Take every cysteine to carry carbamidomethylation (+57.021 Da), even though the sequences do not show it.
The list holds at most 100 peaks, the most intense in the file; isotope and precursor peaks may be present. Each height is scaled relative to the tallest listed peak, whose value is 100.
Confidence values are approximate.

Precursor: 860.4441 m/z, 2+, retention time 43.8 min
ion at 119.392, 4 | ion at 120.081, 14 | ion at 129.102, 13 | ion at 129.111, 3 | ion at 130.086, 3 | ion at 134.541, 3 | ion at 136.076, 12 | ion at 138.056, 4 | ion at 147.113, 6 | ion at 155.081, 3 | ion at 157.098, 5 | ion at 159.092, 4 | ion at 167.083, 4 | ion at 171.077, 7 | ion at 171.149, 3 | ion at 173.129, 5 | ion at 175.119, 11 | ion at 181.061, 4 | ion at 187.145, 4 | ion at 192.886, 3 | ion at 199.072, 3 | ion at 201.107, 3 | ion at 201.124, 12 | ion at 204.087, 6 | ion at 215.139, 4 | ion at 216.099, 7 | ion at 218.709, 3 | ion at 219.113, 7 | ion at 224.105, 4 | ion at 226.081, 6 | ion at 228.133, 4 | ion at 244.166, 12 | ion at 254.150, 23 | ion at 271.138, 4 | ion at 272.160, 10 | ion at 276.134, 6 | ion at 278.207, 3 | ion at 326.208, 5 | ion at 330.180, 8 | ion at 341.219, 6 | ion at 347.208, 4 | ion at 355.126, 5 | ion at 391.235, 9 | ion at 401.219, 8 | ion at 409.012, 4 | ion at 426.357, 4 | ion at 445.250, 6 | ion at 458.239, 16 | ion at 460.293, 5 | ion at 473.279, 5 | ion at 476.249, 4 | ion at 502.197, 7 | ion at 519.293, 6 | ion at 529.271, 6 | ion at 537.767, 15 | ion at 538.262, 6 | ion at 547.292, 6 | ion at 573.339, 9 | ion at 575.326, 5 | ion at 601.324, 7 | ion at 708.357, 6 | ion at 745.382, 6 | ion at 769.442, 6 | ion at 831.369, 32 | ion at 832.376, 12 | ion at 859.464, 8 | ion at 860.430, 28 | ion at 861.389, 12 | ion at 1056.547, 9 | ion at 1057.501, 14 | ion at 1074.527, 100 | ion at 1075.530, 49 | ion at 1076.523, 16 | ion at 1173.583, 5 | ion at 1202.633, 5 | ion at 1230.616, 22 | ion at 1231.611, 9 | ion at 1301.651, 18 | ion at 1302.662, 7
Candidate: ASLFAGVPTMGDSNKPK 99%
Mods: none | Calculated monoisotopic mass: 1718.8662 Da | Observed mass: 1718.874 Da | Order not shown by the fragments: A1-L3, P8-M10, G11-D12, S13-K15
Peak assignments:
120.081 → imm F
129.102 → y1-H2O
130.086 → y1-NH3
147.113 → y1
157.098 → GV internal
173.129 → SL-CO internal
201.124 → SL internal
219.113 → FA internal
228.133 → AGV internal
244.166 → y2
254.150 → b3-H2O
272.160 → b3
276.134 → FAG internal
330.180 → SNK internal
401.219 → b4-H2O
502.197 → PTMGD internal
519.293 → a6
529.271 → b6-H2O
537.767 → y10++
547.292 → b6
573.339 → y5
745.382 → y7
1057.501 → y10-NH3
1074.527 → y10
1075.530 → y10 isotope
1173.583 → y11
1230.616 → y12
1231.611 → y12 isotope
1301.651 → y13
1302.662 → y13 isotope

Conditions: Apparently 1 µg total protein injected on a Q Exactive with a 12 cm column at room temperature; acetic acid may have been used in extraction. The proteins were cleaved with trypsin. Fragmentation method: HCD.